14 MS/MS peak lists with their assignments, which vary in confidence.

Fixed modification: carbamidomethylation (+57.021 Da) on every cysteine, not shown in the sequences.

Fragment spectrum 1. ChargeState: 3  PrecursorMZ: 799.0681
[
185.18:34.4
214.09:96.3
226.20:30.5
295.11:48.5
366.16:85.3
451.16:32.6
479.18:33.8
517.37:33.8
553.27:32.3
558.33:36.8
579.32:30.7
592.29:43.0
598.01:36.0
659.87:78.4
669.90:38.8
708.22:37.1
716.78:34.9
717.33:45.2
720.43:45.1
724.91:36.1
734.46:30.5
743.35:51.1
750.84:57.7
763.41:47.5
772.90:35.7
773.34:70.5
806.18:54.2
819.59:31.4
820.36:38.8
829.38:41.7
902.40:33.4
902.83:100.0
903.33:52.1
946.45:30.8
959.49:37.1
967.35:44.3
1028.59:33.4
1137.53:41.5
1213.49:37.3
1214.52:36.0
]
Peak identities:
558.33: y5+
1213.49: y11+
902.83: y17++
295.11: b2+
366.16: b3+
479.18: b4+
592.29: b5+
946.45: b9+
1214.52: y11+ isotope
Interpretation: FM[Oxidation]AILPSLGHVGEGHCDGQILK
Reliability: 90%

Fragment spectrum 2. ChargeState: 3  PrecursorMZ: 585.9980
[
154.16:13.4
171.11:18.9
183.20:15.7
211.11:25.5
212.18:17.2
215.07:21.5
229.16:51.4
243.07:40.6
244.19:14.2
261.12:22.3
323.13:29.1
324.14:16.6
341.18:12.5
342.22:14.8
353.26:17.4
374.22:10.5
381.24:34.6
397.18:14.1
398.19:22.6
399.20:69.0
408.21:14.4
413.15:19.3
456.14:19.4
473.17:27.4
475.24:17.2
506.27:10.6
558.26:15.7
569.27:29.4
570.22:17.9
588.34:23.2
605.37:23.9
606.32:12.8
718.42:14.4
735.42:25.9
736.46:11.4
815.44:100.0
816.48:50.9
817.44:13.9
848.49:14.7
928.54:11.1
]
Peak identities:
261.12: y2+
374.22: y3+
475.24: y4+
588.34: y5+
735.42: y6+
848.49: y7+
473.17: b5+
243.07: y2-H2O+
718.42: y6-NH3+
456.14: b5-NH3+
569.27: b6-NH3+
558.26: a6+
736.46: y6+ isotope
Interpretation: NPGGFIPPQLFLTLNK
Reliability: 99%

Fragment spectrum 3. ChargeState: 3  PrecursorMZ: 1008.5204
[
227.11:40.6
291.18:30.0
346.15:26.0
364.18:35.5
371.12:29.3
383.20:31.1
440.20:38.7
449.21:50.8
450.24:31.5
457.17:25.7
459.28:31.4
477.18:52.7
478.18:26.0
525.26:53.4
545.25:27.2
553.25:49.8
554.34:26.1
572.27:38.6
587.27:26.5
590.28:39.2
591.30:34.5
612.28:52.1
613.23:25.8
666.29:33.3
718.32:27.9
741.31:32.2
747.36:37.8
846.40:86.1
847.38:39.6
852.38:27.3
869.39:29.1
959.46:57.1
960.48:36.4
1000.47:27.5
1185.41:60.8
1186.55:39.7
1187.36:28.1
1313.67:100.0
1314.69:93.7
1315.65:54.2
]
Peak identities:
291.18: y3+
449.21: y5+
612.28: y6+
741.31: y7+
371.12: y7++
869.39: y8+
1000.47: y9+
1185.41: y11+
346.15: b6++
747.36: b7+
846.40: b8+
959.46: b9+
852.38: y8-NH3+
613.23: y6+ isotope
847.38: b8+ isotope
960.48: b9+ isotope
1186.55: y11+ isotope
Interpretation: VYGQELGVLPGVEGILTINAMQEYSASGK
Reliability: 90%

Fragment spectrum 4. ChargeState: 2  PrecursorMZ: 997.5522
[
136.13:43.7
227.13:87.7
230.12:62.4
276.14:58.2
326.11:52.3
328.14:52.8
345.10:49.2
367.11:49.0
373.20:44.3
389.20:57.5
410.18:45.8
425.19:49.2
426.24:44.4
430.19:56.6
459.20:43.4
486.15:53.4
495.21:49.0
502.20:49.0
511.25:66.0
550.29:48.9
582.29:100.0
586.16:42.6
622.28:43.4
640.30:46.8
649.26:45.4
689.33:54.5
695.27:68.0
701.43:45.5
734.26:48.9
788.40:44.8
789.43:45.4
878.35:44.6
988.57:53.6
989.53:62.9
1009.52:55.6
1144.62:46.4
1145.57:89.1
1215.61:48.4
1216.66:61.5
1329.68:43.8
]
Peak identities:
701.43: y6+
788.40: y7+
1144.62: y11+
1215.61: y12+
276.14: b3+
389.20: b4+
649.26: b6-NH3+
136.13: immonium Y
Interpretation: AFGINYLAGVTVSNVEVLK
Reliability: 90%

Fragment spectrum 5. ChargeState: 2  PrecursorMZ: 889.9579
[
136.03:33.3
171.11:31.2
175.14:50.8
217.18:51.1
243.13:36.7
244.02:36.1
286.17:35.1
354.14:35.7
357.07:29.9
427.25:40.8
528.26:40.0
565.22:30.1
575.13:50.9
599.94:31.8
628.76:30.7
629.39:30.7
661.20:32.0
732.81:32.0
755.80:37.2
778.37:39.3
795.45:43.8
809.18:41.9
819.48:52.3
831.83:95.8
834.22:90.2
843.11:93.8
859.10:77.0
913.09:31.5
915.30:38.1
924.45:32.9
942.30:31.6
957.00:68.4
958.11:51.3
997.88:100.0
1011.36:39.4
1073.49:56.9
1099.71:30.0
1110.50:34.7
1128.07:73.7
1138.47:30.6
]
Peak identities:
243.13: b2+
778.37: b7+
286.17: a3+
136.03: immonium Y
Interpretation: NQAHTLLYNYEATIK
Reliability: 60%

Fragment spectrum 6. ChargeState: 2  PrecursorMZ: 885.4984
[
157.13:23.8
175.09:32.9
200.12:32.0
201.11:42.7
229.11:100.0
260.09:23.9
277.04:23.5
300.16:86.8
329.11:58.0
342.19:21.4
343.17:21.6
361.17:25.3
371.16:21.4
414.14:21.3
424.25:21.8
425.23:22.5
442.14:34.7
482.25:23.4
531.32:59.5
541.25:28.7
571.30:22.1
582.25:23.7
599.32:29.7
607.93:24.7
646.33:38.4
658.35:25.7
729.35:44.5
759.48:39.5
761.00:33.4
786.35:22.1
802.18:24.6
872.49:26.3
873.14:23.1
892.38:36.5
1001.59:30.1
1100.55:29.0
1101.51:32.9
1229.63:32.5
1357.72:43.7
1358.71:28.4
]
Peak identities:
260.09: y2+
361.17: y3+
531.32: y5+
646.33: y6+
759.48: y7+
872.49: y8+
1001.59: y9+
1100.55: y10+
1229.63: y11+
1357.72: y13+
229.11: b2+
300.16: b3+
541.25: b6+
343.17: y3-H2O+
201.11: a2+
1358.71: y13+ isotope
Interpretation: VEAIGAEVEILDLGTLK
Reliability: 99%

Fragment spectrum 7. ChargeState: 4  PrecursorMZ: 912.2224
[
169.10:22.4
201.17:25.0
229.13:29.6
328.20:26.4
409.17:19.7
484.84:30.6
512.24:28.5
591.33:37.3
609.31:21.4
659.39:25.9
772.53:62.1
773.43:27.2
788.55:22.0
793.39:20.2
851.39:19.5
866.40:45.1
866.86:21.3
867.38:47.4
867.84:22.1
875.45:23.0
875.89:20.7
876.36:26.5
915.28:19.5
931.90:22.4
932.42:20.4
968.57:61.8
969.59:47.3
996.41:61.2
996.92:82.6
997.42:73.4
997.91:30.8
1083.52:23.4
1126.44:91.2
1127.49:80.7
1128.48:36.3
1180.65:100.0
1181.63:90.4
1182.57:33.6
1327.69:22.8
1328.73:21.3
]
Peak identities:
659.39: y7+
772.53: y8+
968.57: y10+
484.84: y10++
1180.65: y12+
591.33: y12++
1327.69: y13+
851.39: b8+
1126.44: b10+
875.45: b16++
931.90: b17++
996.92: b18++
201.17: y2-NH3+
609.31: a6+
1083.52: y11+ or y21++
773.43: y8+ isotope
969.59: y10+ isotope
1127.49: b10+ isotope
1181.63: y12+ isotope
1328.73: y13+ isotope
Interpretation: NVQTGHTLCDPKEPATLEPMVFPDPVISIAVAAK
Reliability: 90%

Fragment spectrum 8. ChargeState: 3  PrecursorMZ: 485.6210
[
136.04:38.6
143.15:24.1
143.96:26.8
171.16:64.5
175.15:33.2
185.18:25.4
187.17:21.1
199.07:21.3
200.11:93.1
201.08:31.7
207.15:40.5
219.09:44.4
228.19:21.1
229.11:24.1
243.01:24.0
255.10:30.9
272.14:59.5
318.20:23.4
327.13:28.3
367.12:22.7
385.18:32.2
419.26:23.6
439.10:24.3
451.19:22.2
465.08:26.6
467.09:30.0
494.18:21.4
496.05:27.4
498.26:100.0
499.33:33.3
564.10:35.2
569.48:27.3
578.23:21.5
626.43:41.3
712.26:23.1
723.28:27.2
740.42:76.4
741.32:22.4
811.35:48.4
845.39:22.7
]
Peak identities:
175.15: y1+
272.14: y2+
385.18: y3+
498.26: y4+
569.48: y5+
626.43: y6+
740.42: y7+
811.35: y8+
228.19: b2+
327.13: b3+
200.11: a2+
499.33: y4+ isotope
741.32: y7+ isotope
Interpretation: NLVAFVANGAILPR
Reliability: 99%

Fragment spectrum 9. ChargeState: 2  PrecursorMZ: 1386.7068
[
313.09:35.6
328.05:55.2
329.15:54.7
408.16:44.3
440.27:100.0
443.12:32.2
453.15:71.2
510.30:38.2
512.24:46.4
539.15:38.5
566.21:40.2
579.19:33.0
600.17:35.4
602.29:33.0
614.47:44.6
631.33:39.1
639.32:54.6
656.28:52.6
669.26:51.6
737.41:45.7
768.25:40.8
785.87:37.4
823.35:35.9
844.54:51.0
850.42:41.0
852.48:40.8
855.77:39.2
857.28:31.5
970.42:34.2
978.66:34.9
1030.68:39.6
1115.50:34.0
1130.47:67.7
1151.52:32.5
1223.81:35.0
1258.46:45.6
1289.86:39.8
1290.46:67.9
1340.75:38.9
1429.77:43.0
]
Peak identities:
408.16: y4+
737.41: y7+
850.42: y8+
1289.86: y12+
669.26: b6+
512.24: a5+
Interpretation: IPDDVETQETELLPTQLISLESSSK
Reliability: 90%

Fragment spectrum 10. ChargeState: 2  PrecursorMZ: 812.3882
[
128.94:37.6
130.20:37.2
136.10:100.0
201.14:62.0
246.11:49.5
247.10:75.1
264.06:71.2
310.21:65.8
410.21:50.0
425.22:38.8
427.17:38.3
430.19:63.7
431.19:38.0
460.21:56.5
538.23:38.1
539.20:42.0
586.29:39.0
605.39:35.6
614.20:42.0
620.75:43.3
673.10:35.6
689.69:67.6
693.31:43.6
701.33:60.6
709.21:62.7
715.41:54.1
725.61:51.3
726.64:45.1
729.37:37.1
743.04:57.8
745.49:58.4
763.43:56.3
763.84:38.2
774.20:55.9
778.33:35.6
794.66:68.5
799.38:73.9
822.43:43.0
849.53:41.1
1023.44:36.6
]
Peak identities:
310.21: y2+
425.22: y3+
538.23: y4+
701.33: y5+
264.06: a2+
136.10: immonium Y
Interpretation: QYPGNYSLYLDYK
Reliability: 90%

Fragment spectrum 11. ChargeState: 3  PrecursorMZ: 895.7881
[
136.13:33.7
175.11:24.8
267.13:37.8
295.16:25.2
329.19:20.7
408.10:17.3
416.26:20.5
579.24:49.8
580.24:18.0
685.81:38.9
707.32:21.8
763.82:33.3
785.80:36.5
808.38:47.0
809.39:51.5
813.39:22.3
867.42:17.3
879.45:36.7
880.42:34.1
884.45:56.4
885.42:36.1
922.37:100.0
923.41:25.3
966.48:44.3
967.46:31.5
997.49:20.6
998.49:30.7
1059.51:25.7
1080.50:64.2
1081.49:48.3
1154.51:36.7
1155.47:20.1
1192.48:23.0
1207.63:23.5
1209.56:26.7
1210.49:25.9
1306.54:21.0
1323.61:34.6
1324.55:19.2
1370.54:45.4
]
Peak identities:
175.11: y1+
416.26: y3+
579.24: y4+
707.32: y5+
808.38: y6+
879.45: y7+
966.48: y8+
1080.50: y9+
1209.56: y10+
1323.61: y11+
813.39: b7+
884.45: b8+
997.49: b9+
1192.48: y10-NH3+
1306.54: y11-NH3+
867.42: b8-NH3+
136.13: immonium Y
580.24: y4+ isotope
885.42: b8+ isotope
967.46: y8+ isotope
1081.49: y9+ isotope
1324.55: y11+ isotope
Interpretation: KLNELSQAITTYNENSATQYQLR
Reliability: 99%

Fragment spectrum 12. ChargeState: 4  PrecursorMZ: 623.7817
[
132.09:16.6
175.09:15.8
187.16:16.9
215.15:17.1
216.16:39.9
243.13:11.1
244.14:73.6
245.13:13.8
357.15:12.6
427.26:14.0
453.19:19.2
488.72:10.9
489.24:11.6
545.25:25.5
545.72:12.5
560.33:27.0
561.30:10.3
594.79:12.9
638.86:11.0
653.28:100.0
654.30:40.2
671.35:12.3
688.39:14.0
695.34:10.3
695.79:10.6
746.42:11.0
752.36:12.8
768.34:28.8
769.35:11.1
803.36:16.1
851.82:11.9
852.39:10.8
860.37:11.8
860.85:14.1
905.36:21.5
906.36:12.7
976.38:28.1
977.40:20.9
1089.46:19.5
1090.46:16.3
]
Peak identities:
175.09: y1+
427.26: y3+
653.28: y5+
768.34: y6+
905.36: y7+
453.19: y7++
976.38: y8+
488.72: y8++
1089.46: y9+
545.25: y9++
594.79: y10++
695.79: y12++
752.36: y13++
803.36: y14++
860.85: y15++
244.14: b2+
357.15: b3+
216.16: a2+
654.30: y5+ isotope
769.35: y6+ isotope
906.36: y7+ isotope
977.40: y8+ isotope
1090.46: y9+ isotope
Interpretation: GWLEGTEDTNNSVIAHDPEHDR
Reliability: 99%

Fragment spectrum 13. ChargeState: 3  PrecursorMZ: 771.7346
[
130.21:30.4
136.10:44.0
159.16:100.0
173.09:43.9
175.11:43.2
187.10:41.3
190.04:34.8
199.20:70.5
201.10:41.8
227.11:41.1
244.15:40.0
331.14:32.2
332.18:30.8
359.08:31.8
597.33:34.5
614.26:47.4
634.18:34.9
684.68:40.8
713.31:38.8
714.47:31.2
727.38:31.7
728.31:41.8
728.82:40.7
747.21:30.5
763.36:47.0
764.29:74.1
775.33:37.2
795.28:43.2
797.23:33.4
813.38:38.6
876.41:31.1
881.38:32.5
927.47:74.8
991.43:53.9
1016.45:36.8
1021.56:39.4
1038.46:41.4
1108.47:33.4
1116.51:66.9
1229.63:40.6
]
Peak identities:
175.11: y1+
764.29: y6+
1116.51: y9+
1229.63: y10+
728.82: y12++
813.38: y14++
775.33: b14++
201.10: a2+
136.10: immonium Y
Interpretation: LDQDSEGLLLLTNHGQLQYR
Reliability: 90%

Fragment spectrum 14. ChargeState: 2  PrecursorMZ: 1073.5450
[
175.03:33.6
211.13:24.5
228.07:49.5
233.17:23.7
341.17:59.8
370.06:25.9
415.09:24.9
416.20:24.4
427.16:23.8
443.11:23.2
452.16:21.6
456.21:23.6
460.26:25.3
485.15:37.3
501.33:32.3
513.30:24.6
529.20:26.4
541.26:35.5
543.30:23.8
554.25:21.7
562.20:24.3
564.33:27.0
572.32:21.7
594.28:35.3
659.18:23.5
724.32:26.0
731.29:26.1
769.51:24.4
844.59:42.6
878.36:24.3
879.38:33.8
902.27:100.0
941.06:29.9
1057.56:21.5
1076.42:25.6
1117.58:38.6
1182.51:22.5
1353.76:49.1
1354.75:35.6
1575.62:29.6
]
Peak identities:
175.03: y1+
564.33: y4+
1117.58: y9+
1575.62: y13+
228.07: b2+
341.17: b3+
211.13: b2-NH3+
554.25: b5-NH3+
543.30: a5+
Interpretation: LNLMVVDDEPNNLDLLYR
Reliability: 90%

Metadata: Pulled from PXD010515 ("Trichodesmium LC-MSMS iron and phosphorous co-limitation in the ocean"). The sample was sourced from Trichodesmium erythraeum IMS101. Sample conditions: strain: IMS101. Proteins were cut into peptides with trypsin. Instrument | Orbitrap Fusion. Fragments were measured at unit resolution, so match them within 0.5 m/z.